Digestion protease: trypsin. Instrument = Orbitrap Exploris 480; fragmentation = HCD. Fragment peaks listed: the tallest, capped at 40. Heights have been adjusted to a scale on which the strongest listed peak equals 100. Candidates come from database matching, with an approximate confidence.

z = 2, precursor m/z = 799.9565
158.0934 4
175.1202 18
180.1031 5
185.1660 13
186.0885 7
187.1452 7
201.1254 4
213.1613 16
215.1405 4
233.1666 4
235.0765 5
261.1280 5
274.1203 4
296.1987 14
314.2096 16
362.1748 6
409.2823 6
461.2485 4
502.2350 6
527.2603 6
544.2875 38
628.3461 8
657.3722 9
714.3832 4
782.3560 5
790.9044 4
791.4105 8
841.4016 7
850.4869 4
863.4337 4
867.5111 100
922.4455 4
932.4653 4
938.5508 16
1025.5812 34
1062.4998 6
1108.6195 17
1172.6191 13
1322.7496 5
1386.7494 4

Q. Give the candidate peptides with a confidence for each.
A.
1. IVTLM(+15.99)SAPIIPNSAR (99%)

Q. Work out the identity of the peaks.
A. {"158.0934": "y1-17", "175.1202": "y1", "185.1660": "a2", "187.1452": "internal TL-28", "201.1254": "internal VT", "213.1613": "b2", "215.1405": "internal TL", "235.0765": "internal M(+15.99)S", "261.1280": "internal LM(+15.99)", "296.1987": "b3-18", "314.2096": "b3", "362.1748": "internal TLM(+15.99)", "409.2823": "b4-18", "461.2485": "internal VTLM(+15.99)", "527.2603": "y5-17", "544.2875": "y5", "657.3722": "y6", "850.4869": "y8-17", "867.5111": "y8", "938.5508": "y9", "1025.5812": "y10", "1108.6195": "y11-64", "1172.6191": "y11", "1322.7496": "y13-64", "1386.7494": "y13"}

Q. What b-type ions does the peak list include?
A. b2 and b3.

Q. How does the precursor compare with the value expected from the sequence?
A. m/z (calc) = 799.9504; error = +7.7 ppm.